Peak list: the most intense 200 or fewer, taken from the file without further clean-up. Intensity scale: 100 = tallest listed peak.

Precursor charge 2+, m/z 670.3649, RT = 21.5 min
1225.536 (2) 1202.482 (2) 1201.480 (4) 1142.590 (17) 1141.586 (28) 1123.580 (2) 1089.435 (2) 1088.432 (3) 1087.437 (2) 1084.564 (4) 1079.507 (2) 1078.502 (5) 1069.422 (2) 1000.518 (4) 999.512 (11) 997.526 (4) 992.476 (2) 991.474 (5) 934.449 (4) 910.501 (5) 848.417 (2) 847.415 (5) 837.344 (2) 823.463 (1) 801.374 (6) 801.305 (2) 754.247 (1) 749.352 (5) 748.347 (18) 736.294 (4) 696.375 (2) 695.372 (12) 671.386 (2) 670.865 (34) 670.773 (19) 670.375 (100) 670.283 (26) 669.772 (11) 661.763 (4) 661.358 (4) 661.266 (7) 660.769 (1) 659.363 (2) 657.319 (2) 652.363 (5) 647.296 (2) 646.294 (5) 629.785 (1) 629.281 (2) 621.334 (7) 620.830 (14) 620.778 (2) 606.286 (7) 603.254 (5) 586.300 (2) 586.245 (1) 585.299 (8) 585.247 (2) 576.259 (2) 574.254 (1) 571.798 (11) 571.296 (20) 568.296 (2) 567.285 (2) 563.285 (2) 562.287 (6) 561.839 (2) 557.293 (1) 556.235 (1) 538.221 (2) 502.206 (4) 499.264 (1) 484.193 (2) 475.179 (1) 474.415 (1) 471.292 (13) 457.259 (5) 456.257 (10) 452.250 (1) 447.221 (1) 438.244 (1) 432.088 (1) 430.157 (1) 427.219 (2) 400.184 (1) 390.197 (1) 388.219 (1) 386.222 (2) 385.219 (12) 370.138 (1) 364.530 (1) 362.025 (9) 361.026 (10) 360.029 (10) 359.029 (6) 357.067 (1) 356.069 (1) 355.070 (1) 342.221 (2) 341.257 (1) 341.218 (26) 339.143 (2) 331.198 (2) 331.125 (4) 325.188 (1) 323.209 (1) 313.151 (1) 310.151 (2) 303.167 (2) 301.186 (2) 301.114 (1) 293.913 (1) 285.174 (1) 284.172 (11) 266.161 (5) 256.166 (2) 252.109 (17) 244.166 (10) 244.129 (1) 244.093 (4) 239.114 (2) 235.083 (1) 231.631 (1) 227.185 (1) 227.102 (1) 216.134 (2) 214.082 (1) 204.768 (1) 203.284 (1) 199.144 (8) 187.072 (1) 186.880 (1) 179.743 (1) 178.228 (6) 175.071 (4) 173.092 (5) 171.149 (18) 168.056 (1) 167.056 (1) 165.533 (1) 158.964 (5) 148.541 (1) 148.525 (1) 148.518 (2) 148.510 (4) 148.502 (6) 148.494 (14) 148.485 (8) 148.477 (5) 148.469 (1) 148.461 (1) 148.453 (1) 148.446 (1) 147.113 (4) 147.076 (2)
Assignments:
147.113  y1 +K
244.166  y2 +P
341.218  y3 +P
695.372  y6 +PQE
823.463  y7 +K
910.501  y8 +S
997.526  y9 +S
1084.564  y10 +S
1141.586  y11 +G
571.296  y11++
620.830  y12++ +V
199.144  b2 +VV
256.166  b3 +G
999.512  b10
323.209  y3-H2O
452.250  y4-H2O
1123.580  y11-H2O
562.287  y11-H2O++
325.188  b4-H2O
171.149  a2
661.358  p-H2O++
244.129  int. VGS
303.167  int. SSK
390.197  int. SSSK
342.221  y3 13C
571.798  y11++ 13C
621.334  y12++ 13C
696.375  y6 13C
1000.518  b10 13C
1142.590  y11 13C
Shortlist:
1) VVGSSSKPQEPPK, 0.99
Modifications: none
Chemical formula: C58H98N16O20
Error: +0.7 ppm
Explained intensity: 28%
Bond coverage: 10 of 12
Observed mass: 1338.715 Da
Order not shown by the fragments: P8-E10
Looks chimeric with: HNSYTC(+45.99)EATHK [z=2] - b2 252.109, y2 284.172, b3 339.143, y3 385.219, y4 456.257, b4 502.206, y5 585.299, b5 603.254

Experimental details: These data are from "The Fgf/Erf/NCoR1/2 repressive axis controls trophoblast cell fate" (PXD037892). Sample origin: Mus musculus. Sample details: strain: TSGFP trophoblast stem cell line; material: trophoblast stem cells; genotype: Tbl1x-3xFlag overexpression; treatment: PD0325901; dose: 3 µM; extract: anti-FLAG co-immunoprecipitation of nuclear extract, on-bead digest; method: Orbitrap Fusion Lumos. Peptides were generated by digestion with trypsin. The technique used to fragment the peptides was HCD.